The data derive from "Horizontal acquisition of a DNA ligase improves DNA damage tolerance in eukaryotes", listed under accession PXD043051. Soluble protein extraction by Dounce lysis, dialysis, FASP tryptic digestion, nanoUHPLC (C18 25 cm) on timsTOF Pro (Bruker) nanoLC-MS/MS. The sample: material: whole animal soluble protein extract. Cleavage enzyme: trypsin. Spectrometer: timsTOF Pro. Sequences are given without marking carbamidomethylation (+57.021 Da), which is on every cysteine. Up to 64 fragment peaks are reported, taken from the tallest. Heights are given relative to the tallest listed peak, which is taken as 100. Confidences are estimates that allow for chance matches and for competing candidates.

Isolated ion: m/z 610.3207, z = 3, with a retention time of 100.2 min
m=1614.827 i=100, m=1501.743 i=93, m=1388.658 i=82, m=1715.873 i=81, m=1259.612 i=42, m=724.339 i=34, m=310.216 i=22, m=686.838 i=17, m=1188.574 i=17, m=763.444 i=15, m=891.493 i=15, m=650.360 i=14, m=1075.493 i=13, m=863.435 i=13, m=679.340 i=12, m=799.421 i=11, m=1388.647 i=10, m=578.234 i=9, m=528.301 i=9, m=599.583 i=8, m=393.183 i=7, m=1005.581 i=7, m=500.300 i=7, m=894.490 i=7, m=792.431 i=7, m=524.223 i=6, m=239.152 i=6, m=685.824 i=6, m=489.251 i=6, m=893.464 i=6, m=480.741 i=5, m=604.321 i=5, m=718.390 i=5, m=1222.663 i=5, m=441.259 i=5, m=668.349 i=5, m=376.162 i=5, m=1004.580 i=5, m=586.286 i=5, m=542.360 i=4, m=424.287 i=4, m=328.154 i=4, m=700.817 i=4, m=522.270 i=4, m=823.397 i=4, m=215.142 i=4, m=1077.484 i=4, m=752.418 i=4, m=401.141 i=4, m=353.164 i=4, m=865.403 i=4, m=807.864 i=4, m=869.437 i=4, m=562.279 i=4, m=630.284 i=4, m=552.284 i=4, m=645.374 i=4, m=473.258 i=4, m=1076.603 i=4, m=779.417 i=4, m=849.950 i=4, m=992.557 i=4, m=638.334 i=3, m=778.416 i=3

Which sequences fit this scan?
ITLIEALDHVLSMMDK
Assignment confidence: 0.99

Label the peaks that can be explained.
215.142 (b2); 310.216 (b3-H2O); 393.183 (y3); 480.741 (y8 2+); 524.223 (y4); 586.286 (y10-NH3 2+); 604.321 (prec-H2O 3+); 685.824 (y12-H2O 2+); 724.339 (y6); 1075.493 (y9); 1188.574 (y10); 1259.612 (y11); 1388.658 (y12); 1501.743 (y13); 1614.827 (y14); 1715.873 (y15)

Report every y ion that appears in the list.
y3, y4, y6, y8, y9, y10, y11, y12, y13, y14 and y15.

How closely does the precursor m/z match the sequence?
Calculation gives m/z 610.3231, hence an error of -3.9 ppm.

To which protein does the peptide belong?
EF-hand domain-containing protein (EDS130_LOCUS29719, A0A815GZJ2, Adineta ricciae), residues 327 to 342 (other genes whose proteins hold it: 14).